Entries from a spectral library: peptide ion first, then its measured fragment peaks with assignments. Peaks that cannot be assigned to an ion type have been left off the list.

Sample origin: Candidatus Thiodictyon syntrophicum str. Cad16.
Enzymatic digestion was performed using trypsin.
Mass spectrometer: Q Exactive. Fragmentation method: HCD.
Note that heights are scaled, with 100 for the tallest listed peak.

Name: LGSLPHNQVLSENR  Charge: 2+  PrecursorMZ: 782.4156
175.119 <6> <y1>
235.119 <19> <internal PH>
240.134 <14> <b3-H2O>
258.145 <43> <b3>
289.161 <11> <y2>
331.123 <10> <internal SEN>
548.777 <21> <y9²⁺>
597.304 <100> <y10²⁺>
618.323 <10> <y5>
845.447 <15> <y7>
959.489 <55> <y8>
1096.541 <15> <y9>
1193.596 <72> <y10>
Confidence: 0.99

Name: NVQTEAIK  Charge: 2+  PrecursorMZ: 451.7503
129.102 <6> <y1-H2O>
130.086 <7> <y1-NH3>
147.113 <16> <y1>
186.124 <100> <a2>
214.119 <8> <b2>
230.114 <4> <internal QT>
231.098 <5> <internal TE>
260.197 <6> <y2>
302.135 <7> <internal TEA>
331.234 <8> <y3>
336.189 <4> <y6-H2O²⁺>
430.194 <8> <internal QTEA>
460.275 <8> <y4>
561.325 <27> <y5>
671.375 <17> <y6-H2O>
672.356 <35> <y6-NH3>
689.384 <49> <y6>
Confidence: 0.99

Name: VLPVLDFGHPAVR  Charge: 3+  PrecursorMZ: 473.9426
120.081 <10> <imm. F>
175.119 <15> <y1>
185.165 <74> <a2>
392.216 <13> <y7²⁺>
403.223 <15> <y11³⁺>
442.277 <100> <y4>
506.273 <41> <y9²⁺>
636.358 <46> <y6>
783.426 <14> <y7>
898.451 <15> <y8>
899.451 <17> <y8 iso1>
1011.531 <19> <y9>
Confidence: 0.98

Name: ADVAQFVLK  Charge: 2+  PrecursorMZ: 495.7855
120.081 <31> <imm. F>
129.102 <22> <y1-H2O>
130.086 <13> <y1-NH3>
147.113 <24> <y1>
159.076 <23> <a2>
187.071 <51> <b2>
187.108 <22> <internal DV-CO>
200.103 <31> <internal AQ>
215.102 <8> <internal DV>
247.144 <11> <internal FV>
260.196 <43> <y2>
286.139 <9> <b3>
299.172 <11> <internal VAQ>
347.171 <38> <internal AQF>
359.265 <29> <y3>
375.202 <10> <internal QFV>
446.241 <39> <internal VAQF>
506.332 <30> <y4>
617.366 <10> <y5-NH3>
634.392 <33> <y5>
705.429 <100> <y6>
804.497 <39> <y7>
919.523 <22> <y8>
Confidence: 0.99